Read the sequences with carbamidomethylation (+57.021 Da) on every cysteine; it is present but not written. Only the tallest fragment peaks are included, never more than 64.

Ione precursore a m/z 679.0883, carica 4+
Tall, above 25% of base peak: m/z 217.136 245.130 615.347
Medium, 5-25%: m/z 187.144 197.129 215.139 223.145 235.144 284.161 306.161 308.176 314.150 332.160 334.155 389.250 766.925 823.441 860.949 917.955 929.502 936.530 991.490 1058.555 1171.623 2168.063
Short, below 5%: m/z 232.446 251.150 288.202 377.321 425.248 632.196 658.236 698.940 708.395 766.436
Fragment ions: y3 +LTR 389.250; y5 +PE 615.347; y5²⁺ 308.176; y8 +GKE 929.502; y9 +E 1058.555; y10 +I 1171.623; y15²⁺ 917.955; y16²⁺ +F 991.490; y17 +W 2168.063; b2 +IT 215.139; b2-H2O 197.129; b3-H2O 284.161; a2 187.144; internal PF-CO 217.136; internal PF 245.130; internal HI 251.150; internal FW-CO 306.161; internal SPF-H2O 314.150; internal SPF 332.160; internal FW 334.155
Best hit: ITSPFWFDTYFHIEGKEPELTR
Reliability: 0.90
Mods: none
Formula: C129H181N29O36
Precursor mass error: +0.6 ppm
Explained intensity: 81%
Bonds covered: 9 of 21
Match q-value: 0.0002
Protein: Uncharacterized protein (NVIE_012550, A0A060HIZ1)
Organism: Nitrososphaera viennensis

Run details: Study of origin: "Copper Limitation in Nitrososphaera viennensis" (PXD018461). Sample source (organism): Nitrososphaera viennensis EN76. Sample conditions: strain: EN76; material: cells; treatment: copper limitation (TETA chelator); time: 13 days; extract: TRIzol protein extract. The enzyme used for digestion was trypsin. Instrument = Q Exactive Plus. Fragment peaks have been charge-reduced to 1+ wherever their charge could be determined.